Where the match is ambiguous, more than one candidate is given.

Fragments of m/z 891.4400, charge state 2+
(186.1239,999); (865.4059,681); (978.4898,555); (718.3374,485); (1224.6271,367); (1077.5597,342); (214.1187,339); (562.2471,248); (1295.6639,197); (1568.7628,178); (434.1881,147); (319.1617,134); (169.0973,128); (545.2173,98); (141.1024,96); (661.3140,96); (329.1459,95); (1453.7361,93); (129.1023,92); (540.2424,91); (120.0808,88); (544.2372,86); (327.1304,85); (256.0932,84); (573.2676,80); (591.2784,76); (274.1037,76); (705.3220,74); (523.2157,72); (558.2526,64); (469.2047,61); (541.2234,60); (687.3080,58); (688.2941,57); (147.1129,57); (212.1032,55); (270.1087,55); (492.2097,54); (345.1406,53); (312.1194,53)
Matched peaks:
mz,ion
147.1129,y1
319.1617,y3
434.1881,y4
562.2471,y5
661.3140,y6
718.3374,y7
865.4059,y8
978.4898,y9
1077.5597,y10
1224.6271,y11
1295.6639,y12
1453.7361,y14
1568.7628,y15
214.1187,b2
329.1459,b3
558.2526,b6
705.3220,b7
129.1023,y1-H2O
544.2372,y5-H2O
545.2173,y5-NH3
312.1194,b3-NH3
469.2047,b5-H2O
540.2424,b6-H2O
541.2234,b6-NH3
687.3080,b7-H2O
688.2941,b7-NH3
186.1239,a2
256.0932,internal DGT-H2O
274.1037,internal DGT
345.1406,internal DGTA
120.0808,immonium F
Candidate: NVDGTAFVIFGVQDGDK (near certain)
Modified residues: none; Formula: C79H120N20O27; Monoisotopic mass: 1780.8632 Da; Matched intensity: 90%; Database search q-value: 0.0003; Source protein: Complement C3 (C3, P01027); Protein's organism: Mus musculus; Precursor neutral mass: 1780.865 Da

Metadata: Biological source: Mus musculus. Sample conditions: material: blood plasma. Proteolytic enzyme: trypsin. The spectra were recorded with HCD fragmentation.